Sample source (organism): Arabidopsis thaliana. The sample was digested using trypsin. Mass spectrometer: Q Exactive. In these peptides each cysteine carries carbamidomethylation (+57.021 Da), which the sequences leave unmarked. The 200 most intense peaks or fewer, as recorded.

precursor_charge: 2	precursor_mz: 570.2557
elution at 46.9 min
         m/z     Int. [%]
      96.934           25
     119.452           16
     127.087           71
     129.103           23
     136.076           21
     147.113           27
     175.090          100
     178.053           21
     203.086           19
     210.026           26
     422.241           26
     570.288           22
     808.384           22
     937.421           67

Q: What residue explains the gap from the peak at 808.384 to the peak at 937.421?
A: Difference 129.037, in line with glutamate (E) (residue mass 129.043).

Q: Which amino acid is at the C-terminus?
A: K, lysine.

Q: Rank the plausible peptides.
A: AMEEEQFQK
How sure: very strong, 99%

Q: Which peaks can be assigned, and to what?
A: y1-H2O at 129.103 | y1 at 147.113 | a2 at 175.090 | b2 at 203.086 | y3 at 422.241 | y6 at 808.384 | y7 at 937.421

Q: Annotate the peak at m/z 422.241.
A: You are looking at y3 at m/z 422.241, which corresponds to the last 3 residues (FQK), charge 1+.

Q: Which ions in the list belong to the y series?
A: y1, y3, y6 and y7.

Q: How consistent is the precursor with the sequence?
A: From the calculated m/z, 570.2555, an error of +0.3 ppm follows.

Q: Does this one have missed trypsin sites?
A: No missed cleavages.